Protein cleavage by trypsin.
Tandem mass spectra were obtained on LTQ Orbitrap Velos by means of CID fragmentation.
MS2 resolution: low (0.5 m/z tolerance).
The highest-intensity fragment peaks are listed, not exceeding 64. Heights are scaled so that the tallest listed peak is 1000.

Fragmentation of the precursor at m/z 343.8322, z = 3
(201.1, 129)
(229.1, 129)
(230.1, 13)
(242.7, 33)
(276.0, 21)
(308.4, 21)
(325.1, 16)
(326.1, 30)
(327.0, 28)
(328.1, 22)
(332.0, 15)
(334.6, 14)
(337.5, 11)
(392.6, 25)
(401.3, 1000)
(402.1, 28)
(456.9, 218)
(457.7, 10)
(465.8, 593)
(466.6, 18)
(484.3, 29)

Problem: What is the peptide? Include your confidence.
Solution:
1) VEDAMHATR: almost certain

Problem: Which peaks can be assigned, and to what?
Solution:
a2 201.1
b2 229.1
y4 2+ 242.7
y2 276.0
y5 2+ 308.4
b3-H2O 326.1
y7 2+ 401.3
y8-H2O 2+ 456.9
y8 2+ 465.8
y4 484.3

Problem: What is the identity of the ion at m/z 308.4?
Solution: m/z 308.4: y5 2+, the last 5 residues (MHATR), charge 2+.

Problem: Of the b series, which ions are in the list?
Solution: b2.

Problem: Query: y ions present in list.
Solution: y2, y4, y5, y7 and y8.

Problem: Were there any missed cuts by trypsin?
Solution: None present.